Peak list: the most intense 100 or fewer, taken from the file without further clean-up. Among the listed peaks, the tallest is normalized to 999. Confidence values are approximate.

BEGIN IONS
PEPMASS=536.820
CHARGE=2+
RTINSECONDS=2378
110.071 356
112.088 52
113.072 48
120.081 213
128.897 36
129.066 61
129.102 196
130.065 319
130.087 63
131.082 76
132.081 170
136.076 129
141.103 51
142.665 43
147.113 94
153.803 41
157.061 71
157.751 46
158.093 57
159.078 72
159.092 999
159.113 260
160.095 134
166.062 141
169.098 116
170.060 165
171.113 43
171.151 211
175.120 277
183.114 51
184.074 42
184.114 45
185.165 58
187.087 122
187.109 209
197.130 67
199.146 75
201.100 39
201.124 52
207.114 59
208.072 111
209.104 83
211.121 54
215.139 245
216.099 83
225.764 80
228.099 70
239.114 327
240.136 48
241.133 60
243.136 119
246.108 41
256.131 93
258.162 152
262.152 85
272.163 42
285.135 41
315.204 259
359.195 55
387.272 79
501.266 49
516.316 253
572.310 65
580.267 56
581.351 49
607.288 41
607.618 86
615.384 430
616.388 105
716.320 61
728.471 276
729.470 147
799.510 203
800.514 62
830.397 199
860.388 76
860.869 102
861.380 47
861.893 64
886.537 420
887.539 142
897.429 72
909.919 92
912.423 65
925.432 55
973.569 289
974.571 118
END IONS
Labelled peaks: 175.120 is y1, 387.272 is y3, 516.316 is y4, 615.384 is y5, 728.471 is y6, 799.510 is y7, 886.537 is y8, 973.569 is y9, 187.109 is b2, 158.093 is y1-NH3, 169.098 is b2-H2O, 256.131 is b3-H2O, 159.113 is a2, 228.099 is internal SSA-H2O, 246.108 is internal SSA, 272.163 is internal SAL, 359.195 is internal SSAL, 112.088 is imm. R-NH3, 616.388 is y5 isotope, 729.470 is y6 isotope, 800.514 is y7 isotope, 887.539 is y8 isotope, 974.571 is y9 isotope
Match: VSSALVEIVR (very strong)
Monoisotopic mass: 1071.6288 Da
Explained intensity: 34%
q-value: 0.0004
Order not shown by the fragments: I8-V9

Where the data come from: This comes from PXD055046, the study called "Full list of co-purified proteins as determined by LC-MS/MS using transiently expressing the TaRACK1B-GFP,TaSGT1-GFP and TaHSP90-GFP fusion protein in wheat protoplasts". The sample is from Triticum aestivum. Experimental condition: material: protoplasts; genotype: transient expression of TaSGT1-GFP; treatment: bait TaSGT1-GFP; time: 16 h after transfection; extract: immunoprecipitation eluate. Proteins were proteolysed with trypsin. Fragmentation used: HCD.